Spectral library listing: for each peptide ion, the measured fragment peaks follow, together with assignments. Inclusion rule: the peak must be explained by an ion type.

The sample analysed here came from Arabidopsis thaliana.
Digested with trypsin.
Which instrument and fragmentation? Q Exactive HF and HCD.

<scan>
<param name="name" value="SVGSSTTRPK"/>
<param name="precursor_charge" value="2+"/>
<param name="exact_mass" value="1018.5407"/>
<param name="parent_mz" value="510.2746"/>
<mz>129.101 145.060 147.112 159.112 187.107 226.117 244.127 244.164 400.263 408.215 417.224 501.310 602.358 689.391 776.415 815.432 816.418 833.440</mz>
<intensity>0.07 0.02 0.02 1.00 0.22 0.01 0.06 0.07 0.01 0.02 0.02 0.04 0.06 0.09 0.06 0.07 0.02 0.51</intensity>
<annotation>"y(1)-18" "internal-GS" "y(1)" "a(2)" "b(2)" "b(3)-18" "b(3)" "y(2)" "y(3)" "y(8)-18^2" "y(8)^2" "y(4)" "y(5)" "y(6)" "y(7)" "y(8)-18" "y(8)-17" "y(8)"</annotation>
</scan>
Reliability: 90%

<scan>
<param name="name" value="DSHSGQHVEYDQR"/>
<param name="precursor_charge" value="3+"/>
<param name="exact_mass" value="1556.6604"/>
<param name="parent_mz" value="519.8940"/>
<mz>136.075 145.061 158.092 175.071 175.119 209.139 225.098 237.134 285.166 286.150 303.177 322.114 340.125 375.150 410.177 581.266 594.228 612.236 692.297 710.310 749.293 809.378</mz>
<intensity>0.06 0.06 0.04 0.07 0.15 0.05 0.10 0.05 0.05 0.09 1.00 0.05 0.09 0.08 0.11 0.13 0.05 0.13 0.04 0.33 0.05 0.18</intensity>
<annotation>"Y immonium" "internal-SG" "y(1)-17" "a(2)" "y(1)" "internal-HV-28" "internal-SH" "internal-HV" "y(2)-18" "y(2)-17" "y(2)" "b(3)-18" "b(3)" "b(7)^2" "internal-HSGQ" "y(4)" "b(6)-18" "b(6)" "y(5)-18" "y(5)" "b(7)" "y(6)"</annotation>
</scan>
Reliability: 99%

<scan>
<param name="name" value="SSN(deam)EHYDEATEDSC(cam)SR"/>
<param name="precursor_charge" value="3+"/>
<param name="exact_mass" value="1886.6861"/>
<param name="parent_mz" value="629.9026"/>
<mz>136.075 147.076 175.072 175.119 203.102 217.081 231.097 245.077 245.124 248.070 262.151 267.108 273.135 301.129 382.135 405.153 416.157 422.181 509.213 528.203 545.198 556.201 606.229 624.240 719.261 753.282 834.290 854.329 935.337 963.330 1034.370 1332.496</mz>
<intensity>0.06 0.30 0.18 0.20 0.18 0.06 0.10 0.08 0.08 0.07 0.22 0.14 0.09 0.11 0.13 0.09 0.08 0.18 0.96 0.08 0.17 0.10 0.08 1.00 0.10 0.56 0.16 0.35 0.06 0.20 0.14 0.06</intensity>
<annotation>"Y immonium" "a(2)" "b(2)" "y(1)" "internal-TE-28" "internal-N(deam)E-28" "internal-TE" "internal-N(deam)E" "y(2)-17" "internal-SC(cam)" "y(2)" "internal-EH" "internal-HY-28" "internal-HY" "internal-N(deam)EH" "y(3)-17" "internal-HYD" "y(3)" "y(4)" "a(5)" "internal-N(deam)EHY" "b(5)" "y(5)-18" "y(5)" "b(6)" "y(6)" "b(7)" "y(7)" "a(8)" "b(8)" "b(9)" "y(11)"</annotation>
</scan>
Reliability: 95%